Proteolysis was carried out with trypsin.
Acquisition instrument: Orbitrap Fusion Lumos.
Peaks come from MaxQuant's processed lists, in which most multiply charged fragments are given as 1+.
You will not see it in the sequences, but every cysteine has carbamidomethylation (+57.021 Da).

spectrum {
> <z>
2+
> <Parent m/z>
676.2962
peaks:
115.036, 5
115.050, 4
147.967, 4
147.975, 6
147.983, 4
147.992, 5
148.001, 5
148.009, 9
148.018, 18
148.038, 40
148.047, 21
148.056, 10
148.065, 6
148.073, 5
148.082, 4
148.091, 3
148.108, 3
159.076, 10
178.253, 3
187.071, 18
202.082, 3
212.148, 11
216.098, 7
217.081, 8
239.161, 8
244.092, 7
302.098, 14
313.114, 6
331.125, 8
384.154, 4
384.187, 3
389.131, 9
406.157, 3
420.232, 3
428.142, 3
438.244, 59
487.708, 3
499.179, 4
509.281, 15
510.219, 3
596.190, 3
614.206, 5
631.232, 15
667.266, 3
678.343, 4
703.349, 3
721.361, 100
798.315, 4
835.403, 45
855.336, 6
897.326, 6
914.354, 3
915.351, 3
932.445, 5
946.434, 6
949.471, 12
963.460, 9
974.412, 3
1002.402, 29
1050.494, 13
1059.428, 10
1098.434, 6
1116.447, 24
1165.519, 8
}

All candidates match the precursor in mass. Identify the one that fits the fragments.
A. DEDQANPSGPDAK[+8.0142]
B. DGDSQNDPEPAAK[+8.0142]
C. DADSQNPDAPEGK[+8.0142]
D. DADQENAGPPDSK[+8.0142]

C, that is, DADSQNPDAPEGK[+8.0142].

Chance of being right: 0.99
Fragment annotation: [(159.076, "a2"), (187.071, "b2"), (212.148, "y2"), (216.098, "int(SQ)"), (302.098, "b3"), (313.114, "int(DSQ-H2O)"), (331.125, "int(DSQ)"), (389.131, "b4"), (420.232, "y4-H2O"), (438.244, "y4"), (499.179, "b5-H2O"), (509.281, "y5"), (510.219, "int(PDAPE)"), (614.206, "b6-NH3"), (631.232, "b6"), (703.349, "y7-H2O"), (721.361, "y7"), (835.403, "y8"), (897.326, "b9-NH3"), (914.354, "b9"), (915.351, "b9 13C"), (946.434, "y9-NH3"), (963.460, "y9"), (1050.494, "y10"), (1165.519, "y11")]